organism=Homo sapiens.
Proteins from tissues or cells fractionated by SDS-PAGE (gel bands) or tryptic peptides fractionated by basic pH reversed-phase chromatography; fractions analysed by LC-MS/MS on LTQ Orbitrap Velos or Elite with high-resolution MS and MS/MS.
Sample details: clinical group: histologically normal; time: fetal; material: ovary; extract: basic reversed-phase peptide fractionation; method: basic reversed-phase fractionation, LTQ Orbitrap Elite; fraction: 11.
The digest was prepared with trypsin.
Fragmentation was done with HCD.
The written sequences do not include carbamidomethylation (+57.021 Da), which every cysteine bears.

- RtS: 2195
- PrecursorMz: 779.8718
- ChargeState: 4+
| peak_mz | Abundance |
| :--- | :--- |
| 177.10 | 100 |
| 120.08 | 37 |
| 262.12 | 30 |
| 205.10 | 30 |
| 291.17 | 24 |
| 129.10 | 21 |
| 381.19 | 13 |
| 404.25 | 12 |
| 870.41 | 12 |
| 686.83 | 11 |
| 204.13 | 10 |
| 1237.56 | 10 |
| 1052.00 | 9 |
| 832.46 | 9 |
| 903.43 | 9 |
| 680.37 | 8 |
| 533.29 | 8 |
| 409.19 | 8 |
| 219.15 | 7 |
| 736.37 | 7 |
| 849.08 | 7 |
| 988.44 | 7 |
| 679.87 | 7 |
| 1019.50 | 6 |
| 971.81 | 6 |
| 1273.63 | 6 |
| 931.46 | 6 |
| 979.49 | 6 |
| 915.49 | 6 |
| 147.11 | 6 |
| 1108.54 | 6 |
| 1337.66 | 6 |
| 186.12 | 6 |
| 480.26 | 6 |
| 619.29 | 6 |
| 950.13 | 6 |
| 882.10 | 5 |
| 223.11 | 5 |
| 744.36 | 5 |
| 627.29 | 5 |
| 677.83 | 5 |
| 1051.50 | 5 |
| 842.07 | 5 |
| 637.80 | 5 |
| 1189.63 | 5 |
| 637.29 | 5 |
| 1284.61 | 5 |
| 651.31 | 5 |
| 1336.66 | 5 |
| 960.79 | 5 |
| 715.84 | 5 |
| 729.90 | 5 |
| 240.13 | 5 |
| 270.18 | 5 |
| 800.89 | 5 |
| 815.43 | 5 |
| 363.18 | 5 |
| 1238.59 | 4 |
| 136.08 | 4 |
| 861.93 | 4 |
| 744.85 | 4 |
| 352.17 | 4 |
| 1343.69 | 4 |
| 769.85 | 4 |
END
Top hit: GFGFVSYEKHEDANKAVEEM[Oxidation]NGKEISGK (confidence 99%)
Mods: oxidation on M20
Elemental formula: C135H206N36O47S
Cleavages seen: 15 of 27
From protein: Polyadenylate-binding protein 4 (PABPC4, Q13310)
Residues: 232-259
Species: Homo sapiens
Precursor neutral mass: 3115.458 Da
Fragment ions: 120.08 is imm(F); 129.10 is y1-H2O; 136.08 is imm(Y); 147.11 is y1; 177.10 is a2; 186.12 is y2-H2O; 204.13 is y2; 205.10 is b2; 262.12 is b3; 291.17 is y3; 352.17 is internal FGF; 381.19 is a4; 404.25 is y4; 409.19 is b4; 533.29 is y5; 619.29 is y11++; 815.43 is y8-NH3; 832.46 is y8; 870.41 is y23+++; 903.43 is y24+++; 915.49 is y9-CH4SO; 931.46 is b17-H2O++; 979.49 is y9; 1019.50 is y19-CH4SO++; 1051.50 is y19++; 1052.00 is y19++ M+1; 1108.54 is y10; 1237.56 is y11; 1336.66 is y12; 1337.66 is y12 M+1; 1343.69 is y13-CH4SO